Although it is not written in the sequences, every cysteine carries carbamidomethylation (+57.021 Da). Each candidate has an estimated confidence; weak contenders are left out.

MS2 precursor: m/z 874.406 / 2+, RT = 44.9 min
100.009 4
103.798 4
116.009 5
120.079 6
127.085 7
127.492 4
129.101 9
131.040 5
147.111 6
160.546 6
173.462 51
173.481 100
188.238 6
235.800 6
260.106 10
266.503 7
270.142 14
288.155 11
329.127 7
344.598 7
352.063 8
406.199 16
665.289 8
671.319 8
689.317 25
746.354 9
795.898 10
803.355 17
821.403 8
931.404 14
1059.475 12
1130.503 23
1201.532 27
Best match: SSIMQAAQQNPADSSGR
Assignment confidence: confident
Lower-ranked matches: none in contention
Modifications: none
Theoretical neutral mass: 1746.7955 Da
Matched intensity: 36%
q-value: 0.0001
Order not fixed by the main ion series: S1-I3, M4-Q5, P11-D13, S14-R17
What each peak is:
y12	1201.532
b7	689.317
y11	1130.503
y8	803.355
y4	406.199
y9	931.404
b3-H2O	270.142
b10	1059.475
b3	288.155
b7-H2O	671.319

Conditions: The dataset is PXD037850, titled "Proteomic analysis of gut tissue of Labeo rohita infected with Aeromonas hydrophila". In terms of species, the sample is from Labeo rohita. Sample details: material: intestine tissue; treatment: vehicle (PBS injection); time: 48 hours post infection. Protease for the digest: trypsin. The instrument in this experiment was Orbitrap Fusion; ions were fragmented by HCD.